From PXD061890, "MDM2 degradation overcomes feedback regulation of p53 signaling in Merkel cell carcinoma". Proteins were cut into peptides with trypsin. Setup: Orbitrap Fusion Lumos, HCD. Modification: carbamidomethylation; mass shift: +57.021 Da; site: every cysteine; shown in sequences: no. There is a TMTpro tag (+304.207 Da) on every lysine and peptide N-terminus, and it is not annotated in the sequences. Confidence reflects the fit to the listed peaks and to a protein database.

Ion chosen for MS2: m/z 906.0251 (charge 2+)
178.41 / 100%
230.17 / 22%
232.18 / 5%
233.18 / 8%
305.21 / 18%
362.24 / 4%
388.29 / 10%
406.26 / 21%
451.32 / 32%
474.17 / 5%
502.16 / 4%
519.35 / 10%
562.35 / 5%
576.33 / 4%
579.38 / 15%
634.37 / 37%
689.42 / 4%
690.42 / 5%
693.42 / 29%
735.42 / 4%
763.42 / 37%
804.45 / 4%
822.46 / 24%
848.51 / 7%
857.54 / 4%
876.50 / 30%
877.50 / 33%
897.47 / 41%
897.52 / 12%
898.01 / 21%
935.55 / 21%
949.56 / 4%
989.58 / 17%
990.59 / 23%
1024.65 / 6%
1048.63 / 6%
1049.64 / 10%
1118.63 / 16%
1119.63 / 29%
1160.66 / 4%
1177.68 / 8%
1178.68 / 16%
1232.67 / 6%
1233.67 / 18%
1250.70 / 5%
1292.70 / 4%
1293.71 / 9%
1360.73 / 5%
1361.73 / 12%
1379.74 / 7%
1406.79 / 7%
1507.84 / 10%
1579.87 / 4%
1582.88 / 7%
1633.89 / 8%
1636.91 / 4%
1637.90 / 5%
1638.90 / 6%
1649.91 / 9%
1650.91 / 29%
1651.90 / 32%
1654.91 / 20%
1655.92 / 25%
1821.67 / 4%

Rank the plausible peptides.
TLDEILENQK
Assignment confidence: firm

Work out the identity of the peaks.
{"intact tag": 305.21, "b1": 406.26, "y1": 451.32, "b2": 519.35, "y2-NH3": 562.35, "y2": 579.38, "b3": 634.37, "y3": 693.42, "a4": 735.42, "b4": 763.42, "y4-H2O": 804.45, "y4": 822.46, "a5": 848.51, "b5": 876.50, "b5 iso1": 877.50, "y5": 935.55, "b6": 989.58, "y6": 1048.63, "b7": 1118.63, "y7": 1177.68, "b8": 1232.67, "y8": 1292.70, "b9": 1360.73}

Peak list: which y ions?
y1, y2, y3, y4, y5, y6, y7 and y8.